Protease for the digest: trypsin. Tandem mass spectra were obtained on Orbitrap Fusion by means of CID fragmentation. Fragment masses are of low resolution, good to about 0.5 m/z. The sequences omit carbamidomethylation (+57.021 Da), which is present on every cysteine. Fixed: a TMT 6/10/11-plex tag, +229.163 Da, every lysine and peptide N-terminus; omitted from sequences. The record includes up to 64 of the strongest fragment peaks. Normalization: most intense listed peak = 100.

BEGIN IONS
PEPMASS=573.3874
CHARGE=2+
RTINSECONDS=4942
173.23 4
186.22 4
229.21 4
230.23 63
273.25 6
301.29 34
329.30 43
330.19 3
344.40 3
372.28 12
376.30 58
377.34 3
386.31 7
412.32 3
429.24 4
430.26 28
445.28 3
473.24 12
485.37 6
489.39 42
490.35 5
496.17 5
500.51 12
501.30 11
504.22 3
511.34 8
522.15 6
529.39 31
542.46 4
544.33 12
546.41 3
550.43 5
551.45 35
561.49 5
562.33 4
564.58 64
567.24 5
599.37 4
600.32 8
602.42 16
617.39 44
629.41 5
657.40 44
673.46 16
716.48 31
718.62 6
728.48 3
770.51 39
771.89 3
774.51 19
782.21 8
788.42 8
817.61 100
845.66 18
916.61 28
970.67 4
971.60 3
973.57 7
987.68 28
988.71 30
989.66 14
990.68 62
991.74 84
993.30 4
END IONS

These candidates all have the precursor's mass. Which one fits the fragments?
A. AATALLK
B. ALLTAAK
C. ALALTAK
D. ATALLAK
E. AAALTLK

Best fit: A
Tally of matched b and y ions: 12 for A, 4 for B, 5 for C, 7 for D and 8 for E.

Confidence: 99%
Peak identities: p-18^2 at 564.58; y1 at 376.30; b5 at 657.40; y2 at 489.39; b6 at 770.51; b1 at 301.29; y5 at 774.51; y6 at 845.66; y3 at 602.42; y4 at 673.46; b2 at 372.28; b3 at 473.24; b4 at 544.33; a1 at 273.25; y2 iso1 at 490.35; a5 at 629.41; y1 iso1 at 377.34; a3 at 445.28; a2 at 344.40